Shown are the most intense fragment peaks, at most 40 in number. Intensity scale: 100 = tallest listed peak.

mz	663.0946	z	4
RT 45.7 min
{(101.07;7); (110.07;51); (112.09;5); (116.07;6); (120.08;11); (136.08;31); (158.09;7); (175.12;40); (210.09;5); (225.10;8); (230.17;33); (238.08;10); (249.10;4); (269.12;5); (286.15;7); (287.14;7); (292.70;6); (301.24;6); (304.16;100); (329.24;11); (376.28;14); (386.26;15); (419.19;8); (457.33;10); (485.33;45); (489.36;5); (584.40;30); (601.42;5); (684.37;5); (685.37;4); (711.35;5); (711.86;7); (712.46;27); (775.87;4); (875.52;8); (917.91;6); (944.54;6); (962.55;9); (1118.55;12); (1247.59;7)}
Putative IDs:
- [TMT6plex]-VGVVQYSHEGTFEAIRLDDER - 99%
Mods: a TMT 6/10/11-plex tag on the N-terminus; Elemental formula: C113[13C]4H182N31[15N]O38; Calculated monoisotopic mass: 2648.3397 Da; Matched intensity: 84%; Bonds covered: 12 of 20; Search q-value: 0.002; Protein match: Collagen alpha-2(VI) chain (Col6a2, Q02788); Organism: Mus musculus
Marked peaks:
mz,ion
304.16,y2+
110.07,imm(H)
485.33,b3+
175.12,y1+
230.17,whole tag
136.08,imm(Y)
584.40,b4+
712.46,b5+
386.26,b2+
120.08,imm(F)
329.24,b1+
457.33,a3+
962.55,b7+
225.10,internal SH
875.52,b6+
419.19,y3+
101.07,imm(Q)
287.14,y2-NH3+
158.09,y1-NH3+
711.86,y12++ iso1
286.15,y2-H2O+
301.24,a1+
944.54,b7-H2O+
112.09,imm(R-NH3)
711.35,y12++
775.87,y13++

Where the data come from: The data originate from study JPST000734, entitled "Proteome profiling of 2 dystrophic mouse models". The origin of the sample is Mus musculus. Sample details: strain: C57BL/6 background; material: tibialis anterior muscle; health: mixed: healthy and Duchenne muscular dystrophy models; time: 16 weeks of age; multiplexed genotypes: wild type, mdx, mdx52 (3 mice each); fraction: IEF fraction 50. The enzyme used for digestion was trypsin. Which instrument and fragmentation? Q Exactive and HCD.